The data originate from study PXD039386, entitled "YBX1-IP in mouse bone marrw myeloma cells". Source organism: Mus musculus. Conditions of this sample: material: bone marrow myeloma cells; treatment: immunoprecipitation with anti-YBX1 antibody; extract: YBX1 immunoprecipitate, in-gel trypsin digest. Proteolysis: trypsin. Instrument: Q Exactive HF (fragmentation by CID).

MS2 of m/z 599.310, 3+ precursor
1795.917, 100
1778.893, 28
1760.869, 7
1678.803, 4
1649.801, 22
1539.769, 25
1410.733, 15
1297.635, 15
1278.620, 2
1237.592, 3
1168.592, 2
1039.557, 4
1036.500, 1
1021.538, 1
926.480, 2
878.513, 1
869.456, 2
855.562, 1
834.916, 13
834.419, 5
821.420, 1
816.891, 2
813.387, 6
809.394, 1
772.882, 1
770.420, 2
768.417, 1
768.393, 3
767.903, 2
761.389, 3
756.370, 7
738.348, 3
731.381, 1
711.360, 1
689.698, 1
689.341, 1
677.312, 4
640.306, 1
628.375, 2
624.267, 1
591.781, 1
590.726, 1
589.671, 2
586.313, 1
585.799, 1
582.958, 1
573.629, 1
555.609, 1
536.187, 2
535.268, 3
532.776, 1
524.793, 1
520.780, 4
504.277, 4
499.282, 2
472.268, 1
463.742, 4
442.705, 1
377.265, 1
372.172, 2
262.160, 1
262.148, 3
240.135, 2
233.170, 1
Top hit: KQELEEILH(+57.02)DLESR
Estimated confidence: 0.55
Also possible: KQELEEILHD(+57.02)LESR - 0.15
Observed mass: 1794.908 Da
Interpreted peaks, taking the likeliest candidate:
1795.917, 100 (precursor)
1778.893, 28 (none)
1760.869, 7 (none)
1678.803, 4 (none)
1649.801, 22 (y13-H2O)
1539.769, 25 (y12)
1410.733, 15 (y11)
1297.635, 15 (y10)
1278.620, 2 (none)
1237.592, 3 (none)
1168.592, 2 (y9)
1039.557, 4 (y8)
1036.500, 1 (none)
1021.538, 1 (y8-H2O)
926.480, 2 (y7)
878.513, 1 (none)
869.456, 2 (none)
855.562, 1 (none)
834.916, 13 (none)
834.419, 5 (y13(2+))
821.420, 1 (none)
816.891, 2 (none)
813.387, 6 (y6)
809.394, 1 (none)
772.882, 1 (none)
770.420, 2 (none)
768.417, 1 (none)
768.393, 3 (none)
767.903, 2 (b12(2+))
761.389, 3 (y12-H2O(2+))
756.370, 7 (none)
738.348, 3 (none)
731.381, 1 (none)
711.360, 1 (none)
689.698, 1 (none)
689.341, 1 (none)
677.312, 4 (none)
640.306, 1 (y10-H2O(2+))
628.375, 2 (none)
624.267, 1 (none)
591.781, 1 (none)
590.726, 1 (none)
589.671, 2 (none)
586.313, 1 (none)
585.799, 1 (none)
582.958, 1 (none)
573.629, 1 (none)
555.609, 1 (none)
536.187, 2 (none)
535.268, 3 (none)
532.776, 1 (none)
524.793, 1 (none)
520.780, 4 (none)
504.277, 4 (y4)
499.282, 2 (b4)
472.268, 1 (none)
463.742, 4 (y7(2+))
442.705, 1 (none)
377.265, 1 (none)
372.172, 2 (none)
262.160, 1 (none)
262.148, 3 (y2)
240.135, 2 (b2-NH3)
233.170, 1 (none)